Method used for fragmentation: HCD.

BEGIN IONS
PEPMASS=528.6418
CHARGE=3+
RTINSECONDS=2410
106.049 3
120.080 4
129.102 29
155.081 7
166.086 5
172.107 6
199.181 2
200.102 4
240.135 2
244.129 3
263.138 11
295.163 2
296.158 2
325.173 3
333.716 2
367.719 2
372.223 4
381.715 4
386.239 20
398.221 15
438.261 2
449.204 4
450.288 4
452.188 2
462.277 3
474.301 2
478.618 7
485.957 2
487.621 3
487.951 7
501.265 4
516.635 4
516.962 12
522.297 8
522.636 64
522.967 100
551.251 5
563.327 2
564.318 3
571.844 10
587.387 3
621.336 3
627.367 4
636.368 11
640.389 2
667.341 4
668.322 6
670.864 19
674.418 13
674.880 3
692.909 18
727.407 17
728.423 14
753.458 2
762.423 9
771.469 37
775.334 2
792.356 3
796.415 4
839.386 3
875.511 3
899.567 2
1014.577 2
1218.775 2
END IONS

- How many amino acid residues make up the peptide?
  14 residues long.

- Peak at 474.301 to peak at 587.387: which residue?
  A residue mass of 113.084, that of leucine or isoleucine (L/I), matches the observed gap of 113.086.

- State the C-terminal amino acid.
  That is serine (S).

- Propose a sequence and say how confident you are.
  QALEKDKPSLRVIS - almost certain

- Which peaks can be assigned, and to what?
  106.049 [y1], 172.107 [a2], 200.102 [b2], 244.129 [int KD], 296.158 [b3-NH3], 372.223 [int KDK], 386.239 [y7^2+], 398.221 [b7-H2O^2+], 450.288 [y8^2+], 462.277 [y12^3+], 474.301 [y4], 485.957 [y13^3+], 501.265 [int EKDK], 522.636 [parent-H2O^3+], 522.967 [parent-NH3^3+], 563.327 [y10-NH3^2+], 571.844 [y10^2+], 587.387 [y5], 627.367 [y11-H2O^2+], 636.368 [y11^2+], 667.341 [b6-H2O], 668.322 [b6-NH3], 674.418 [y6], 674.880 [b12-NH3^2+], 692.909 [y12^2+], 728.423 [y13^2+], 753.458 [y7-H2O], 771.469 [y7], 796.415 [b7-NH3], 899.567 [y8], 1014.577 [y9]